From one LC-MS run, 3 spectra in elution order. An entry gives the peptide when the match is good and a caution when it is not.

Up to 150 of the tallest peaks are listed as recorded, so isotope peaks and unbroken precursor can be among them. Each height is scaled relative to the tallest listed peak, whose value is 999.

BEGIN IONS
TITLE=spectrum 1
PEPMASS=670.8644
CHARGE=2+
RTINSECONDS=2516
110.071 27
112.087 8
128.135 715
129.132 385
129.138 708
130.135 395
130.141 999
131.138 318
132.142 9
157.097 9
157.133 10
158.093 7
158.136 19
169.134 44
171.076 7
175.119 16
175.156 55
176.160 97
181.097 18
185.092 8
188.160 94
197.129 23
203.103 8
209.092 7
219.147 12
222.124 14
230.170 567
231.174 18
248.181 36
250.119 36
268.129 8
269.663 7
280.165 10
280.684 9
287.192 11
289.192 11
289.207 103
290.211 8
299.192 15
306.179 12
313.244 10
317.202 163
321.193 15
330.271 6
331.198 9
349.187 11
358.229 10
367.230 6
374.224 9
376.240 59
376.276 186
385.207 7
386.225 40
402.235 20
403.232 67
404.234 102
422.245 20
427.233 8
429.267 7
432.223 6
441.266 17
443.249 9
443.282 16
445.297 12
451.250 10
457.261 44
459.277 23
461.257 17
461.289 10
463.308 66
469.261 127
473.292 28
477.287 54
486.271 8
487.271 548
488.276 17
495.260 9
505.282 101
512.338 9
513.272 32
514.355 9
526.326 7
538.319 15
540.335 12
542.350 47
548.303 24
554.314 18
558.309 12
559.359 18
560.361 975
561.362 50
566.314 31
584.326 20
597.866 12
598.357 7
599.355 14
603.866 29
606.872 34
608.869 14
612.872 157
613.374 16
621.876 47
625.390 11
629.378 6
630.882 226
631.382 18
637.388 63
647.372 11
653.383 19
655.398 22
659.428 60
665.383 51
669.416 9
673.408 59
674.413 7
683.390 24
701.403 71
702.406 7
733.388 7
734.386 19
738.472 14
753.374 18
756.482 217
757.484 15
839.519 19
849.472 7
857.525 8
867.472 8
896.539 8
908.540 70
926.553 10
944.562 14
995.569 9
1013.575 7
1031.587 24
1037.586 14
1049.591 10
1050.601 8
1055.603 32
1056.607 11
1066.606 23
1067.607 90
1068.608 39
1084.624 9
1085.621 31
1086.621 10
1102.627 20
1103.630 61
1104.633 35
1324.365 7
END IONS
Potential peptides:
* (+229.16)-SST(+79.97)PVPSK(+229.16), very high, 98%
Modified residues: a TMT 6/10/11-plex tag on the N-terminus, phosphorylation on T3 and a TMT 6/10/11-plex tag on K8; Matched intensity: 71%; Source protein: Protein ECT2 (ECT2, Q9H8V3); Residues whose order the peaks leave open: none
Assigned peaks: y1 (376.276); y2 (463.308); y3 (560.361); y4 (659.428); y5 (756.482); b1 (317.202); b2 (404.234); y2-H2O (445.297); y3-H2O (542.350); y5-H2O (738.472); y6-H3PO4 (839.519); y7-H3PO4 (926.553); b2-H2O (386.225); b3-H3PO4 (487.271); b4-H3PO4 (584.326); b5-H3PO4 (683.390); b7-H3PO4 (867.472); a1 (289.207); a2 (376.240); precursor-H3PO4++ (621.876); PS-CO internal (157.097); PV-CO internal (169.134); PS internal (185.092); PV internal (197.129); tag ion (230.170); reporter (128.135); reporter (129.132); reporter (129.138); reporter (130.135); reporter (130.141); reporter (131.138); reporter isotope (132.142); tag ion isotope (231.174); a1 isotope (290.211); b3-H3PO4 isotope (488.276); y3 isotope (561.362); y5 isotope (757.484)

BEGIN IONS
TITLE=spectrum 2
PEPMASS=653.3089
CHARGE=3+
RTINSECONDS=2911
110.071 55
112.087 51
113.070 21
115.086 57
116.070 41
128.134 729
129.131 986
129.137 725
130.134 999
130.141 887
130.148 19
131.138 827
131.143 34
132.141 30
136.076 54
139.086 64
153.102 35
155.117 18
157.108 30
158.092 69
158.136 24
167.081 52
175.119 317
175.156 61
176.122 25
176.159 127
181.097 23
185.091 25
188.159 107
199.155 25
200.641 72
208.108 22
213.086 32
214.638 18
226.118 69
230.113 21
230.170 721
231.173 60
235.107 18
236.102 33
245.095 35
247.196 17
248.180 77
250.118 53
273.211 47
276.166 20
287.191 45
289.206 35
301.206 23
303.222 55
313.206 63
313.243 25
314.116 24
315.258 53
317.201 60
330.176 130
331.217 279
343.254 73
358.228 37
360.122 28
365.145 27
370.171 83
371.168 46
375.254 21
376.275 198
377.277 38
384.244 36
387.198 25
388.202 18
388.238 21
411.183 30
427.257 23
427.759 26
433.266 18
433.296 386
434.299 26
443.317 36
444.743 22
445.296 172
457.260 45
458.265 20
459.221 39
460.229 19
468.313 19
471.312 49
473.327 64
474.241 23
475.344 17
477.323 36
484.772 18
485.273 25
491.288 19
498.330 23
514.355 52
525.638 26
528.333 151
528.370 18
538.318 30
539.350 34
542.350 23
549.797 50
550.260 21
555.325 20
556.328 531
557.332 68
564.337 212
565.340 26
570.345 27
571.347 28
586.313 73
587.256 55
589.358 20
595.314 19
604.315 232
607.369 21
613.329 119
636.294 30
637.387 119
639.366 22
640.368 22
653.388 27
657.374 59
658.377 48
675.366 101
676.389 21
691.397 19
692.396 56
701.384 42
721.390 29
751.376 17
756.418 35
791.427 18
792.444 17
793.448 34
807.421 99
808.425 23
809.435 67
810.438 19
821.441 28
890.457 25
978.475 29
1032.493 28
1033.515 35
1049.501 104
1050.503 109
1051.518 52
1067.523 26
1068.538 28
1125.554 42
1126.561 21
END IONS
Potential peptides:
* (+229.16)-TPQPSS(+79.97)PM(+15.99)DQMGK(+229.16), moderate, 75%
* (+229.16)-TPQPS(+79.97)SPM(+15.99)DQMGK(+229.16), very low, 25%
Source protein: AT-rich interactive domain-containing protein 1A (ARID1A, O14497)
Assigned peaks under the best match: y1 (376.275); y2 (433.296); y3 (564.337); y4 (692.396); y5 (807.421); b1 (331.217); b3 (556.328); y4-NH3 (675.366); y6-CH4SO (890.457); b3-H2O (538.318); b6-H3PO4 (809.435); a1 (303.222); a3 (528.333); PM(+15.99)D internal (360.122); tag ion (230.170); reporter (128.134); reporter (129.131); reporter (129.137); reporter (130.134); reporter (130.141); reporter (130.148); reporter (131.138); reporter (131.143); reporter isotope (132.141); tag ion isotope (231.173); y1 isotope (377.277); y2 isotope (434.299); b3 isotope (557.332); y3 isotope (565.340); y5 isotope (808.425); b6-H3PO4 isotope (810.438)

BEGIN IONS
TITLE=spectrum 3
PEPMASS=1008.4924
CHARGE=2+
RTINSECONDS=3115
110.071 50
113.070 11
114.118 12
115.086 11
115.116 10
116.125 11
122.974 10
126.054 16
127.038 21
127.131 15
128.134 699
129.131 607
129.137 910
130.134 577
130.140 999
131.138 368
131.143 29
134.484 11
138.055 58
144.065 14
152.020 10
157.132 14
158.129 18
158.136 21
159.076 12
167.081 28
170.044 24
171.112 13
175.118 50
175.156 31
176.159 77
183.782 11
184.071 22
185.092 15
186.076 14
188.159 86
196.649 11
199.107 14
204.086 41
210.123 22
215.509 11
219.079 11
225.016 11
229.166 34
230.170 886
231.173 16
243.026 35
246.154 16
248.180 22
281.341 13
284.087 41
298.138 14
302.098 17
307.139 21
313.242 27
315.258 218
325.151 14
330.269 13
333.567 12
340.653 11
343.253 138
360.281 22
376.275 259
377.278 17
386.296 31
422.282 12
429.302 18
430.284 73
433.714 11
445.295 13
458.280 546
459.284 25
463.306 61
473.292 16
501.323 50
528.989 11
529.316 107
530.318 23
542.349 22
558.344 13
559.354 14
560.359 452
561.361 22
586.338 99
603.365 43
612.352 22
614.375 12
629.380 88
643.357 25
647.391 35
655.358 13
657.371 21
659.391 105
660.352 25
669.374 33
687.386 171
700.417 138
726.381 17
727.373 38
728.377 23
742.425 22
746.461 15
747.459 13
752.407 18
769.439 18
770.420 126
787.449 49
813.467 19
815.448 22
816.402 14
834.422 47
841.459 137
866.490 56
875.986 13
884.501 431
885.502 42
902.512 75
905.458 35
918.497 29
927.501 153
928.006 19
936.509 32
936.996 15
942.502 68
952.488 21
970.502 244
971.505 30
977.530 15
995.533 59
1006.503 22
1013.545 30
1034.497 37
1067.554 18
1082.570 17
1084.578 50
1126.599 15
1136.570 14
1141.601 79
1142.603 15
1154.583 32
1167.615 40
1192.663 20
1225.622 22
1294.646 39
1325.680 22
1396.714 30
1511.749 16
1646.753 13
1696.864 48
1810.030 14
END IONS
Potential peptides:
* (+229.16)-IDAGTM(+15.99)AEPSAS(+79.97)PSK(+229.16), moderate, 75%
* (+229.16)-IDAGTM(+15.99)AEPS(+79.97)ASPSK(+229.16), very low, 25%
Source protein: Uncharacterized protein C9orf40 (C9orf40, Q8IXQ3)
Assigned peaks under the best match: y1 (376.275); y2 (463.306); y3 (560.359); b1 (343.253); b2 (458.280); b3 (529.316); b4 (586.338); b5 (687.386); b6 (834.422); b7 (905.458); b8 (1034.497); y2-H2O (445.295); y3-H2O (542.349); y4-H3PO4 (629.380); y5-H3PO4 (700.417); y6-H3PO4 (787.449); y7-H3PO4 (884.501); y8-H3PO4 (1013.545); y9-H3PO4 (1084.578); b5-H2O (669.374); b6-CH4SO (770.420); b6-H2O (816.402); b7-CH4SO (841.459); b8-CH4SO (970.502); b9-CH4SO (1067.554); b10-CH4SO (1154.583); b11-CH4SO (1225.622); a1 (315.258); a2 (430.284); a3 (501.323); a4 (558.344); a5 (659.391); a8 (1006.503); GT internal (159.076); PS-H2O internal (167.081); PS internal (185.092); M(+15.99)A internal (219.079); AEP internal (298.138); tag ion (230.170); reporter (127.131); reporter (128.134); reporter (129.131); reporter (129.137); reporter (130.134); reporter (130.140); reporter (131.138); reporter (131.143); tag ion isotope (231.173); y1 isotope (377.278); b2 isotope (459.284); b3 isotope (530.318); y3 isotope (561.361); y7-H3PO4 isotope (885.502); b8-CH4SO isotope (971.505)

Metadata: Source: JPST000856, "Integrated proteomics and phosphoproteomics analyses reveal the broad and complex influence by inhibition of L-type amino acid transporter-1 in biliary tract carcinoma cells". Species: Homo sapiens. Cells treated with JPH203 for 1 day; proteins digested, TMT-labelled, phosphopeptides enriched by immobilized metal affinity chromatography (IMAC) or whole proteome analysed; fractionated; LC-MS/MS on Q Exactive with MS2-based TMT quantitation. Recorded for this sample: strain: KKU-100; material: biliary tract cancer cells; extract: IMAC phosphopeptide enrichment. Protease used: trypsin. The instrument was Q Exactive.